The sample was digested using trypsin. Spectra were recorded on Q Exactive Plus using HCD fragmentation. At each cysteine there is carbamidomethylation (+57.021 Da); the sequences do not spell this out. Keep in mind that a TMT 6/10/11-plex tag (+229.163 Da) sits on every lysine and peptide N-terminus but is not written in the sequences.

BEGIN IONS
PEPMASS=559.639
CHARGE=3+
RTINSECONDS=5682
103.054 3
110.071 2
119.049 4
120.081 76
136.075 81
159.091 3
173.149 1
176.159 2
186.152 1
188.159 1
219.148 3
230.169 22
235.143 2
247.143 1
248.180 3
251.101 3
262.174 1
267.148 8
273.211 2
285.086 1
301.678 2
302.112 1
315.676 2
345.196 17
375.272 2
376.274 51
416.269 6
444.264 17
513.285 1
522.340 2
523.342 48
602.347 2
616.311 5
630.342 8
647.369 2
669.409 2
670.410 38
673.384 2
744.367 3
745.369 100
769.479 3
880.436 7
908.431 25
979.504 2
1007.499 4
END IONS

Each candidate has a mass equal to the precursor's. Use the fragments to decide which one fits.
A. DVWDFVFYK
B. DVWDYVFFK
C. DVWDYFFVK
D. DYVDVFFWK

B, that is, DVWDYVFFK.

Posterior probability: 99%
Interpreted peaks:
  120.081 immonium F
  136.075 immonium Y
  159.091 immonium W
  219.148 int(VF-CO)
  230.169 tag ion
  247.143 int(VF)
  262.174 y2++
  302.112 int(WD)
  345.196 b1
  376.274 y1
  416.269 a2
  444.264 b2
  523.342 y2
  602.347 a3
  630.342 b3
  670.410 y3
  745.369 b4
  769.479 y4
  880.436 a5
  908.431 b5
  979.504 a6
  1007.499 b6